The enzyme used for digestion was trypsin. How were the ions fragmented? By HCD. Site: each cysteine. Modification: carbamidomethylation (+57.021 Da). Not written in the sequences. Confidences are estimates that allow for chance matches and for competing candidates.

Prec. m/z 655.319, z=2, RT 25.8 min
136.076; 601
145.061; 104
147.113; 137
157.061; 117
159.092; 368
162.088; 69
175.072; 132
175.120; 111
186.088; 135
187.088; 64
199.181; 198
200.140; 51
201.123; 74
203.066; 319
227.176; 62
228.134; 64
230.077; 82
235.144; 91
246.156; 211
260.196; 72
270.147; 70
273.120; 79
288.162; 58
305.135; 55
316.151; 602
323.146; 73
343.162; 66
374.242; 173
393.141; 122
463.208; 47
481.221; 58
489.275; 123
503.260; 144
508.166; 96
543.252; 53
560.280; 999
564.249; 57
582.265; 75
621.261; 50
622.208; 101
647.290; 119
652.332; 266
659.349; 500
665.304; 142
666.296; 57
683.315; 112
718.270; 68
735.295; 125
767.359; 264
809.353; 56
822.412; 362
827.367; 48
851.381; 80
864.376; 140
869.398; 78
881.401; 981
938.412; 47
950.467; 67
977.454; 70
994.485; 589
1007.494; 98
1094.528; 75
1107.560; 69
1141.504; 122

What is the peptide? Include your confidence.
SDIINDYDNIK
Confidence: 0.99

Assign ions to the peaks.
136.08 [Y immonium] | 147.11 [y1] | 175.07 [a2] | 199.18 [internal-II-CO] | 200.14 [internal-IN-CO] | 203.07 [b2] | 227.18 [internal-II] | 228.13 [internal-IN] | 230.08 [internal-ND] | 260.20 [y2] | 316.15 [b3] | 343.16 [internal-IND] | 374.24 [y3] | 393.14 [internal-NDY] | 508.17 [internal-NDYD] | 652.33 [y5] | 767.36 [y6] | 864.38 [y7-NH3] | 881.40 [y7] | 977.45 [y8-NH3] | 994.49 [y8]
Probable co-eluting peptide: NAHSATTWSGQYVGGAEAR, charge 3, m/z 654.98; its peaks: 175.12 [y1] | 186.09 [b2] | 246.16 [y2] | 323.15 [b3] | 503.26 [y5] | 560.28 [y6] | 582.27 [b6] | 659.35 [y7] | 683.32 [b7] | 822.41 [y8] | 869.40 [b8] | 950.47 [y9] | 1007.49 [y10] | 1094.53 [y11] | 1141.50 [b11]